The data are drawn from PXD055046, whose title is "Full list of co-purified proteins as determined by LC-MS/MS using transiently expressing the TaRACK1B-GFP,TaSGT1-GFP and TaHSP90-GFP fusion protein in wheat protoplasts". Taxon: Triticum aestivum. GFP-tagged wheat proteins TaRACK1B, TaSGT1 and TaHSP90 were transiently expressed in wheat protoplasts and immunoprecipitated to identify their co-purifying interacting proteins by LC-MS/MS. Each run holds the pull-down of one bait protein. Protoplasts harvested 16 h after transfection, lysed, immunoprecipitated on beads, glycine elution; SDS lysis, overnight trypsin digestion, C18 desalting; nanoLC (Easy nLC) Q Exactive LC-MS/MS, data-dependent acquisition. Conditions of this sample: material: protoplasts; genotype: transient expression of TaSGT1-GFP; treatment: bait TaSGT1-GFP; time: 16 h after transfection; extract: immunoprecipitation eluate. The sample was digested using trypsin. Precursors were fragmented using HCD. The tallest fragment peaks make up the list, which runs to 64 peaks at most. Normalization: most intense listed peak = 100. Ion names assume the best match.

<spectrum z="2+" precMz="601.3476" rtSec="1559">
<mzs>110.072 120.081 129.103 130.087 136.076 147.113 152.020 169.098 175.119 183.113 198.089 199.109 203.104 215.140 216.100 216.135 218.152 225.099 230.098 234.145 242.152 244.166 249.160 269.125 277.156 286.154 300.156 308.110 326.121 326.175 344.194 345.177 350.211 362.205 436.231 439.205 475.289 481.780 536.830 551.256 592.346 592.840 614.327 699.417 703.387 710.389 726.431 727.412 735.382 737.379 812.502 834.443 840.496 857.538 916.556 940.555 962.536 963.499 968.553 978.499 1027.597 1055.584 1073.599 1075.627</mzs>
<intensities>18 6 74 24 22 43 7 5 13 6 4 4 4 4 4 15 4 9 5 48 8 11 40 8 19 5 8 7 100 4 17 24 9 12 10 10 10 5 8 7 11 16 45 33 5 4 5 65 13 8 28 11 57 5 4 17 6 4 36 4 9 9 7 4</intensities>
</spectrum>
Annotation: 147.11 y1+ | 234.15 y2+ | 362.21 y3+ | 475.29 y4+ | 916.56 y8+ | 536.83 y9++ | 286.15 b2+ | 614.33 b5+ | 727.41 b6+ | 840.50 b7+ | 968.55 b8+ | 1055.58 b9+ | 129.10 y1-H2O+ | 130.09 y1-NH3+ | 216.14 y2-H2O+ | 344.19 y3-H2O+ | 345.18 y3-NH3+ | 269.13 b2-NH3+ | 710.39 b6-NH3+ | 699.42 a6+ | 812.50 a7+ | 940.56 a8+ | 1027.60 a9+ | 592.35 parent-H2O++ | 592.84 parent-NH3++ | 198.09 int TN-H2O | 215.14 int LT | 216.10 int TN | 242.15 int LQ
Best hit: ERLTNILQSK (99%)
PTMs: none
Theoretical neutral mass: 1200.6826 Da
Precursor error: -1.7 ppm
Bond coverage: 7 of 9
Order not fixed by the main ion series: L3-N5